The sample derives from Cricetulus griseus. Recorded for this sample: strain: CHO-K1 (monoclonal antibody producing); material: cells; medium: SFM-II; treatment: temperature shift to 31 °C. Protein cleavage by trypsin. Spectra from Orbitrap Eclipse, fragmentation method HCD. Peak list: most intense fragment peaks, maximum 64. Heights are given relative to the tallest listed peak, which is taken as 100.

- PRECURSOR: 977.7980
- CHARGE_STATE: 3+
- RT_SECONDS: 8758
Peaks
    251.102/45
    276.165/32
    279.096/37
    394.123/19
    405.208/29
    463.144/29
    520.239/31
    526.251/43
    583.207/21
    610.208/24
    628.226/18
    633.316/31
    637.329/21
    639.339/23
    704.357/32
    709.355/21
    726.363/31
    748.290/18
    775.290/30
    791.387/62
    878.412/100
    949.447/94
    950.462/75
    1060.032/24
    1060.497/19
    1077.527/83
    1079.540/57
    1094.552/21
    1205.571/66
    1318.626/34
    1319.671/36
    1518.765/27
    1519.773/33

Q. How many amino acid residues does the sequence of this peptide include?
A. Peptide length = 26 residues.

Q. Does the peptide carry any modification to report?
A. No, none.

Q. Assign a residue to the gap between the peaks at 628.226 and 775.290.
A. With a residue mass of 147.068, phenylalanine (F) matches the gap of 147.064.

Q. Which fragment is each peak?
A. y2 = 276.165 | y3 = 405.208 | y4 = 520.239 | y5 = 633.316 | y6 = 704.357 | y7 = 791.387 | y8 = 878.412 | y9 = 949.447 | y10 = 1077.527 | y11 = 1205.571 | y14 = 1518.765 | b2 = 279.096 | b3 = 394.123 | b5 = 628.226 | b6 = 775.290 | y10-NH3 = 1060.497 | y24-NH3++ = 1318.626 | b4-H2O = 463.144 | b5-H2O = 610.208 | a2 = 251.102 | int PIAED = 526.251 | y14 M+1 = 1519.773

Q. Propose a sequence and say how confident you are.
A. DYDSFFPIAEDISLLQQASSALDETR, secure

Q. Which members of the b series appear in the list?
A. b2, b3, b5 and b6.

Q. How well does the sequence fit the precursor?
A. Theoretical m/z = 977.8013, thus error = -3.4 ppm.

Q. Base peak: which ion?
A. The peak at m/z 878.412 is assigned to y8, which represents the last 8 residues (SSALDETR), charge 1+.

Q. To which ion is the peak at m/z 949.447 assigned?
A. m/z 949.447 corresponds to y9, i.e. the last 9 residues (ASSALDETR), charge 1+.